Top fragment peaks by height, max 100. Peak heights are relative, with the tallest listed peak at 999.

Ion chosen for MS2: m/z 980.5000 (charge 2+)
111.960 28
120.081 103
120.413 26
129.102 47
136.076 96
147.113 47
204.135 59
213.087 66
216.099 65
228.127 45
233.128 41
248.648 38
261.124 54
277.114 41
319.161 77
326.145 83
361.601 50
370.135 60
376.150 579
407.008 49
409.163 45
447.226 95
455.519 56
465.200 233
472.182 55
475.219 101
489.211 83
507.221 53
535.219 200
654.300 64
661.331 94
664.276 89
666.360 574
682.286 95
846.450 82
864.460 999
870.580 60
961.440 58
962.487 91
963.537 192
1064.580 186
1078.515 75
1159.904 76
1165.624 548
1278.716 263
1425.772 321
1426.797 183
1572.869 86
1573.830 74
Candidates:
* N(+0.98)GSQFFITTVPTPHLDGK | probable, 95%
PTMs: deamidation on N1
Mass error: +5.9 ppm
Explained intensity: 64%
Bond coverage: 11 of 17
Protein: Peptidyl-prolyl cis-trans isomerase D (PPID, Q08752)
Organism: Homo sapiens
Observed mass: 1958.985 Da
Peak annotations: imm F = 120.08; y(1)-18 = 129.10; y(1) = 147.11; y(2) = 204.14; SQ internal = 216.10; y(3) = 319.16; b(4)-18 = 370.14; a(5) = 507.22; b(5) = 535.22; PTPHLD internal = 661.33; b(6)-18 = 664.28; y(6) = 666.36; b(6) = 682.29; y(8)-18 = 846.45; y(8) = 864.46; y(9) = 963.54; y(10) = 1064.58; b(10)-18 = 1078.52; y(11) = 1165.62; y(12) = 1278.72; y(13) = 1425.77; y(14) = 1572.87

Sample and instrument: Origin (species): Homo sapiens. The fragmentation method was HCD.